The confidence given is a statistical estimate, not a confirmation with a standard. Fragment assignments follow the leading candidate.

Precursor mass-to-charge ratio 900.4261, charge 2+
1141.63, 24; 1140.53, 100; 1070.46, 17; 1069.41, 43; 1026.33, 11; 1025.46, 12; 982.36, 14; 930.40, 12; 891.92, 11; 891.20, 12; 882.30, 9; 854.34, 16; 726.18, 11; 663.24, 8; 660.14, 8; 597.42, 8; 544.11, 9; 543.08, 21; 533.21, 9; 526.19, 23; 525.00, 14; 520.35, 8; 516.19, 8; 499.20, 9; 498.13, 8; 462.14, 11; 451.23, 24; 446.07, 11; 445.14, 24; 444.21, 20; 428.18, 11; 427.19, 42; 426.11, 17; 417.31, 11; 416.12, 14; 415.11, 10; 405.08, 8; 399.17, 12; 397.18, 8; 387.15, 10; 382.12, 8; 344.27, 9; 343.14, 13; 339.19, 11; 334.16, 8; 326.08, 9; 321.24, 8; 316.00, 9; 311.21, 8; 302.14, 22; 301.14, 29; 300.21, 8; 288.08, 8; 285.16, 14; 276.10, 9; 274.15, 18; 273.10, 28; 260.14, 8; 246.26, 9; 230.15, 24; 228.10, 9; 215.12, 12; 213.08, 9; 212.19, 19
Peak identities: {"288.08": "y2", "451.23": "y3", "726.18": "y5", "854.34": "y6", "982.36": "y7", "1069.41": "y8", "1140.53": "y9", "230.15": "b2", "462.14": "b4", "343.14": "b3-H2O", "444.21": "b4-H2O", "445.14": "b4-NH3", "533.21": "a5", "1070.46": "y8 isotope", "1141.63": "y9 isotope"}
Candidate peptides: {"QTMTVVASQQC(cam)DYLR": "confident"}
Monoisotopic mass: 1798.8342 Da | Error: +1.9 ppm | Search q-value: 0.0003 | Source protein: Uncharacterized protein YsmA (ysmA, P11469) | Position in protein: 65-79

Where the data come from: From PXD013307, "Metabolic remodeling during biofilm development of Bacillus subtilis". The sample material stems from Bacillus subtilis subsp. subtilis NCIB 3610 = ATCC 6051 = DSM 10. Experimental condition: strain: NCIB 3610; material: pellicle biofilm cells; time: 32 h. The proteins had been digested by trypsin. Fragmentation | HCD. Fragment masses are of low resolution, good to about 0.5 m/z.